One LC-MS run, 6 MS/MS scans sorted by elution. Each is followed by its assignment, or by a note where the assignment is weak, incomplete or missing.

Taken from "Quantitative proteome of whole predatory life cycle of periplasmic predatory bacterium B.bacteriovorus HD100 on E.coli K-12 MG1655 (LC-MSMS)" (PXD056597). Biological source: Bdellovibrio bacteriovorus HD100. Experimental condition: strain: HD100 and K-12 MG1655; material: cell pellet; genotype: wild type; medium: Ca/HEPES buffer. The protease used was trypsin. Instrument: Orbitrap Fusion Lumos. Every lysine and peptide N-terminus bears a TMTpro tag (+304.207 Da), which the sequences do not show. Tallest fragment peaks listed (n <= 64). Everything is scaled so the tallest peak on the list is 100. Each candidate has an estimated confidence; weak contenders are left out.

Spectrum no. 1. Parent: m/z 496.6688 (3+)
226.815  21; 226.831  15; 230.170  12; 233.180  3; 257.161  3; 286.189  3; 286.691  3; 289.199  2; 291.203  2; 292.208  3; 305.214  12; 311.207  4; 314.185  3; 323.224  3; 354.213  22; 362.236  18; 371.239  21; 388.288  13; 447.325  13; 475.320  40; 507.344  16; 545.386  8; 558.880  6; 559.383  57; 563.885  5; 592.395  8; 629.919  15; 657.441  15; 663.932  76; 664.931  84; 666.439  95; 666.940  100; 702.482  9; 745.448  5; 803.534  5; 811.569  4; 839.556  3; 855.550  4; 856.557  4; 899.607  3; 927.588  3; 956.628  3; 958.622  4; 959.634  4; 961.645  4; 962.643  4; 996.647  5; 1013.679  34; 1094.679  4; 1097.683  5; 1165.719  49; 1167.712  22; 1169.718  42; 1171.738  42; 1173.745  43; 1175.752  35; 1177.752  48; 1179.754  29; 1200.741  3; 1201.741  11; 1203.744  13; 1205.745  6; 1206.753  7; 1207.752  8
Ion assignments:
mz,ion
559.383,b5++
475.320,b2
1013.679,y6
354.213,y3-NH3
371.239,y3
362.236,b1
507.344,y6++
657.441,b7++
447.325,a2
305.214,cleaved tag
563.885,y7++
996.647,y6-NH3
899.607,y5-NH3
257.161,y2-NH3
Candidate peptides: {"GLPLKPVR": "99%"}
Protein match: DegT/DnrJ/EryC1/StrS family protein (Bd2251, Q6MKX5); Residues: 294-301

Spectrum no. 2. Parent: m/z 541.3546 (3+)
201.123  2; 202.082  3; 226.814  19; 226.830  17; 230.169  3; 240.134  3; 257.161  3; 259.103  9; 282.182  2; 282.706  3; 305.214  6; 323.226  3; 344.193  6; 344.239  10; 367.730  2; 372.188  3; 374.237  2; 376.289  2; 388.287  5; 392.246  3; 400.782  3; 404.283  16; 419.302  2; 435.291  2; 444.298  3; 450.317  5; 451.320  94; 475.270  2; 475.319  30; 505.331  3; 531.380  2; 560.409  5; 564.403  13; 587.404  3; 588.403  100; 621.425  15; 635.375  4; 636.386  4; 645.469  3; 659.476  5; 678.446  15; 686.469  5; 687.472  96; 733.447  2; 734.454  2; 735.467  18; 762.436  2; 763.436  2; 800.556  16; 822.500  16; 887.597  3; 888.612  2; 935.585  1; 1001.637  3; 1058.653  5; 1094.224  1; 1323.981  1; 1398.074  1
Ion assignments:
mz,ion
588.403,b3
687.472,b4
451.320,y1
475.319,b2
735.467,y5
404.283,b1
800.556,b5
822.500,y6
678.446,y4
621.425,y3
564.403,y2
259.103,int. SGGG
305.214,cleaved tag
1058.653,b9
560.409,a3
659.476,a4
202.082,int. SGG
282.706,y2++
1001.637,b8
376.289,a1
201.123,int. LS
935.585,y7
Candidate peptides: {"VALVLSGGGIK": "99%"}
Protein match: PNPLA domain-containing protein (Bd3882, Q6MGP2); Residues: 9-19

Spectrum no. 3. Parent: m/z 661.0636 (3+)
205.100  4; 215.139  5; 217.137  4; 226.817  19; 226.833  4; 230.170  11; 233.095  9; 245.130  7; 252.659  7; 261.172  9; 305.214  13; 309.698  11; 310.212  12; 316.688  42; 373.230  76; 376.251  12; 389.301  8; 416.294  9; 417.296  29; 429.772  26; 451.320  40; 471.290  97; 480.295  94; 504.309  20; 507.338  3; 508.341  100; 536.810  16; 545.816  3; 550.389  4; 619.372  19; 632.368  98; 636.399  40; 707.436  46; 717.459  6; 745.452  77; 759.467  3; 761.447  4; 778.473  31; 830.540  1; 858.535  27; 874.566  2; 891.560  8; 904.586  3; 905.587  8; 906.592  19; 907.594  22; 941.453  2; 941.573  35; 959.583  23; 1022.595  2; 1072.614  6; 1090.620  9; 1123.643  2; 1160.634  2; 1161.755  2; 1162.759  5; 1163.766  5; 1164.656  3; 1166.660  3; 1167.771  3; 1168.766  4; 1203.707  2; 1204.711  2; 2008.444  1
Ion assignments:
mz,ion
508.341,y2
632.368,b3
745.452,b4
707.436,y4
636.399,y3
451.320,y1
941.573,b6-H2O
778.473,y5
858.535,b5
959.583,b6
504.309,b2
619.372,y3-NH3
305.214,cleaved tag
376.251,b1
233.095,int. TM
1090.620,b7
891.560,y6
245.130,int. ML
1072.614,b7-H2O
717.459,a4
215.139,int. IT
205.100,int. TM-CO
761.447,y5-NH3
217.137,int. ML-CO
1123.643,y8
1022.595,y7
1204.711,b8 isotope
1203.707,b8
830.540,a5
Candidate peptides: {"AQQLITMLAAQGK": "99%"}
Protein match: Uncharacterized protein (Bd0794, Q6MPQ3); Residues: 281-293

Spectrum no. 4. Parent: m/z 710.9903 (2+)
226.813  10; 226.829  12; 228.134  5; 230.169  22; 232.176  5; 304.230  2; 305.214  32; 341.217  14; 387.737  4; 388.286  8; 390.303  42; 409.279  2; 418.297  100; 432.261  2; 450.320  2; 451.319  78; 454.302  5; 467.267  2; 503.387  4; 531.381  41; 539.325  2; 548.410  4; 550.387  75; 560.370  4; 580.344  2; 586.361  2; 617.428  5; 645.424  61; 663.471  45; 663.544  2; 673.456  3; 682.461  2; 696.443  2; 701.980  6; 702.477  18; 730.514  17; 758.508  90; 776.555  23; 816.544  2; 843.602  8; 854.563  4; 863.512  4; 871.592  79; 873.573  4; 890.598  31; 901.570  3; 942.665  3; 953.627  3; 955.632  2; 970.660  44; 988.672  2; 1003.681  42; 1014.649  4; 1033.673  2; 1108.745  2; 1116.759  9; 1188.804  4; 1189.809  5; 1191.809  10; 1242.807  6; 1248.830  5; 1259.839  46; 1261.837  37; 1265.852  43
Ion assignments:
mz,ion
418.297,b1
758.508,b4
871.592,b5
451.319,y1
550.387,y2
645.424,b3
663.471,y3
970.660,b6
1003.681,y6
390.303,a1
531.381,b2
305.214,cleaved tag
890.598,y5
776.555,y4
702.477,precursor-NH3++
730.514,a4
341.217,int. LNL
843.602,a5
701.980,precursor-H2O++
228.134,int. LN
454.302,int. LNLI
617.428,a3
854.563,b5-NH3
873.573,y5-NH3
503.387,a2
953.627,b6-NH3
942.665,a6
Candidate peptides: {"ILNLIVK": "99%"}
Protein match: Leucine--tRNA ligase (leuS, Q6MQU3); Residues: 790-796

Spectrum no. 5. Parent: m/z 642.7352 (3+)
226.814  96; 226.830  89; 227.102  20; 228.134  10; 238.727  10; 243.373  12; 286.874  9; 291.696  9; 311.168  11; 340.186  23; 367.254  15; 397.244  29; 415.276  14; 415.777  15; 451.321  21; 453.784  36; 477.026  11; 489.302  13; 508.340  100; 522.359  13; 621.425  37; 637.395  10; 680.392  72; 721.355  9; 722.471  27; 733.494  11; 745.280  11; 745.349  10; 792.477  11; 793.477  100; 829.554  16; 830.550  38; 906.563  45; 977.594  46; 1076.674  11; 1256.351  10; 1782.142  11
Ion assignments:
mz,ion
508.340,y2
793.477,b4
680.392,b3
977.594,b6
906.563,b5
621.425,y3
722.471,y4
451.321,y1
1076.674,b7
228.134,int. VQ
Candidate peptides: {"LFDLLAVQTIGK": "99%"}
Protein match: Pilus assembly protein PilO (pilO, Q6MPI8); Residues: 4-15

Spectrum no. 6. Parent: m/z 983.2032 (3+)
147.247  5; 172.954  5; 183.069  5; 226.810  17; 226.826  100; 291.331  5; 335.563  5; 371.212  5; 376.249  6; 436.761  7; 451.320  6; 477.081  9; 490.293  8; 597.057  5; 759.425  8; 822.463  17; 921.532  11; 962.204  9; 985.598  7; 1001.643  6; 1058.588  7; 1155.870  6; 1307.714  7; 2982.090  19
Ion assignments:
mz,ion
822.463,y5
921.532,y6
490.293,b2
759.425,b5
1058.588,y7
985.598,b7
451.320,y1
376.249,b1
Candidate peptides: {"ANPTALLQSAVMM[+15.9949]LQHVGENAK": "45%", "ANPTALLQSAVM[+15.9949]MLQHVGENAK": "45%"}
The site of the modification is ambiguous.
Protein match: 3-isopropylmalate dehydrogenase (leuB, Q6MNJ0); Residues: 271-292